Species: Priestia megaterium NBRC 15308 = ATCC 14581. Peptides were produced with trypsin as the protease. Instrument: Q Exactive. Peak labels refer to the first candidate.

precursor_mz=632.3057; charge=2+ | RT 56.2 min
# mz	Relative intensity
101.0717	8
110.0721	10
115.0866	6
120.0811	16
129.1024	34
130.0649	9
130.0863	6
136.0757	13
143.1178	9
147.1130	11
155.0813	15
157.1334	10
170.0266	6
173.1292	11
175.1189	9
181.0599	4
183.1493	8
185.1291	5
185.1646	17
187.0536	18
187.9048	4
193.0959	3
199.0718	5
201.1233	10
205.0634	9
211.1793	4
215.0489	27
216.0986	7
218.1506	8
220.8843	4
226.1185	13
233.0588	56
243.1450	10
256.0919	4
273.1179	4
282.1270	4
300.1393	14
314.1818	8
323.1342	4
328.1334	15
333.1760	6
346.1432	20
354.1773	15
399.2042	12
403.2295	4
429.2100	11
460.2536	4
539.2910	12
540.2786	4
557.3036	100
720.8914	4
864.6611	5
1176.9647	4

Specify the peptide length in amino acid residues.
A total of 12 residues.

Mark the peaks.
147.1130 -> y1 +K, 403.2295 -> y4 +AQG, 460.2536 -> y5 +G, 557.3036 -> y6 +P, 233.0588 -> b2 +EC, 346.1432 -> b3 +L, 129.1024 -> y1-H2O, 130.0863 -> y1-NH3, 314.1818 -> y3-H2O, 540.2786 -> y6-NH3, 215.0489 -> b2-H2O, 328.1334 -> b3-H2O, 205.0634 -> a2, 155.0813 -> int(PG), 226.1185 -> int(PGA), 354.1773 -> int(PGAQ), 101.0717 -> Q immonium, 120.0811 -> F immonium

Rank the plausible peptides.
ECLVFDPGAQGK
Posterior probability: 99%

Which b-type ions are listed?
b2 and b3.

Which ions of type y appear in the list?
y1, y4, y5 and y6.